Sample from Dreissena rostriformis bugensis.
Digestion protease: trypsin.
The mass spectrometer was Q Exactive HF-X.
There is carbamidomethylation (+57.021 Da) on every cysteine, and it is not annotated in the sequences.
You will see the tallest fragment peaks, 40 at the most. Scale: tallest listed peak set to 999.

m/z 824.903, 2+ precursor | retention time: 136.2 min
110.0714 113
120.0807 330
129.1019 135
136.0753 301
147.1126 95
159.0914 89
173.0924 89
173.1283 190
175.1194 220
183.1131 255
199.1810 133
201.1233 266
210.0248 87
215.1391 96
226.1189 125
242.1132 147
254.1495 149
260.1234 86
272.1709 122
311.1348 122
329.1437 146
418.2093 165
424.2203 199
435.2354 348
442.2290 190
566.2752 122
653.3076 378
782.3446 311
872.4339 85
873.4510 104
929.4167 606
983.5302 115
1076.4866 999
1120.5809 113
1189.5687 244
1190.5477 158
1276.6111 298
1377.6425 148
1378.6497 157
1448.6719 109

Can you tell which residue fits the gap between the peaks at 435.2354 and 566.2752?
Gap 131.0398: methionine (M), residue mass 131.0405.

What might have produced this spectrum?
ISATSIFFESMPYR
Estimated confidence: 0.99

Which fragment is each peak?
1076.4866 (y8+), 929.4167 (y7+), 653.3076 (y5+), 435.2354 (y3+), 120.0807 (immonium F), 782.3446 (y6+), 136.0753 (immonium Y), 1276.6111 (y10+), 201.1233 (b2+), 183.1131 (b2-H2O+), 1189.5687 (y9+), 175.1194 (y1+), 173.1283 (a2+), 442.2290 (b5-H2O+), 418.2093 (y3-NH3+), 1378.6497 (y11+ isotope), 254.1495 (b3-H2O+), 1377.6425 (y11+), 242.1132 (internal SAT-H2O), 566.2752 (y4+), 173.0924 (internal AT), 260.1234 (internal SAT)

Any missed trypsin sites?
None.

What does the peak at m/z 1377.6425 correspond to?
Assignment for m/z 1377.6425: y11+, i.e. the last 11 residues (TSIFFESMPYR), charge 1+.

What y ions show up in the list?
y1, y3, y4, y5, y6, y7, y8, y9, y10 and y11.

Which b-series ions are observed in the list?
b2.